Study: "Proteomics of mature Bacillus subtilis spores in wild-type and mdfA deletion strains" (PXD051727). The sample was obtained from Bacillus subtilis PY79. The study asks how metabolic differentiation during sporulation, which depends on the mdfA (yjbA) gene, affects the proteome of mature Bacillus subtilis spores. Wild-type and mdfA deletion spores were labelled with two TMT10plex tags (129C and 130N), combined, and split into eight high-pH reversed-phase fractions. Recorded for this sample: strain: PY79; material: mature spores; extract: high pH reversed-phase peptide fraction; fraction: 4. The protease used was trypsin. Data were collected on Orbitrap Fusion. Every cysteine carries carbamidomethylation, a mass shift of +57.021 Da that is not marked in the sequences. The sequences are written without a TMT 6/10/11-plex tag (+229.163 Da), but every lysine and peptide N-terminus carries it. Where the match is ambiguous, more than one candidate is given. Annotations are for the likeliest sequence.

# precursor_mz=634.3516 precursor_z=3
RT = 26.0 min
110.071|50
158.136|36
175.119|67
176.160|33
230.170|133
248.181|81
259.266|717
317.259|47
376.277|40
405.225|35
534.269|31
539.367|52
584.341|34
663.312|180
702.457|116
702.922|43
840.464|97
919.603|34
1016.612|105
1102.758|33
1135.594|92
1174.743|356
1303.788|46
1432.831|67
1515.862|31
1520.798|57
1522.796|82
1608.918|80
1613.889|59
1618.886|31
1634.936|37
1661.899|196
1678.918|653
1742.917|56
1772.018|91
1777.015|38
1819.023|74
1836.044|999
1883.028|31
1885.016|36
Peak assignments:
- y1 +R, 175.119
- b2 +KD, 702.457
- b4 +KN[Deamidated], 1174.743
- b5 +E, 1303.788
- b6 +E, 1432.831
- y3-64, 405.225
- y4-64, 534.269
- y5-64, 663.312
- y7-64, 1135.594
- b7-64, 1515.862
- tag ion, 230.170
Top hit: KDKN[Deamidated]EEM[Oxidation]FR
Chance of being right: 0.60
Alternative assignments: something unlisted (confidence 0.40)
Neutral mass: 1900.033 Da